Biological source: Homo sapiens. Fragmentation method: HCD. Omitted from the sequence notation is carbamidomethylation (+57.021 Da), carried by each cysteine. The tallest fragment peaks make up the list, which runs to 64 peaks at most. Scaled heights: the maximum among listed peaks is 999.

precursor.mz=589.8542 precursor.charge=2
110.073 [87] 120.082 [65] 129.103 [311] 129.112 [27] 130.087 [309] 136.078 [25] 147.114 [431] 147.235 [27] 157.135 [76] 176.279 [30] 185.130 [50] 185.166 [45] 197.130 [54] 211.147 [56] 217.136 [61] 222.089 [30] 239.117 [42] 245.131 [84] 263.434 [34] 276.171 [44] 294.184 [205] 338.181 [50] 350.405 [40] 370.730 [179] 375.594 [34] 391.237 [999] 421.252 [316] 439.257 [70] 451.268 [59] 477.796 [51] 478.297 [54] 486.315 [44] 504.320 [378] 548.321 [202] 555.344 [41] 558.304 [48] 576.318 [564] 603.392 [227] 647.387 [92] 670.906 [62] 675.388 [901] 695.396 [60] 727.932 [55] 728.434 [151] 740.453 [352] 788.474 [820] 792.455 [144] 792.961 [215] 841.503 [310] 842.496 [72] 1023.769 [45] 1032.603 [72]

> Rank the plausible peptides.
[-17.0265]-QLITHVLPFK
Confidence: high, 99%
Close rivals: -

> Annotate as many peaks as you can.
110.073 [imm. H], 120.082 [imm. F], 129.103 [y1-H2O], 130.087 [y1-NH3], 147.114 [y1], 197.130 [a2], 211.147 [internal LP], 217.136 [internal PF-CO], 239.117 [internal TH], 245.131 [internal PF], 276.171 [y2-H2O], 294.184 [y2], 370.730 [y6^2+], 391.237 [y3], 421.252 [y7^2+], 439.257 [b4], 451.268 [internal ITHV], 477.796 [y8^2+], 478.297 [y8^2+ M+1], 486.315 [y4-H2O], 504.320 [y4], 548.321 [a5], 558.304 [b5-H2O], 576.318 [b5], 603.392 [y5], 675.388 [b6], 740.453 [y6], 788.474 [b7], 841.503 [y7], 1032.603 [b9]

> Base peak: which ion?
Peak at m/z 391.237, assigned y3: the last 3 residues (PFK), charge 1+.

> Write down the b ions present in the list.
b4, b5, b6, b7 and b9.

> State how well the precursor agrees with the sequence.
By calculation the m/z is 589.8502, which means an error of +6.7 ppm.

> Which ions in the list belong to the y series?
y1, y2, y3, y4, y5, y6, y7 and y8.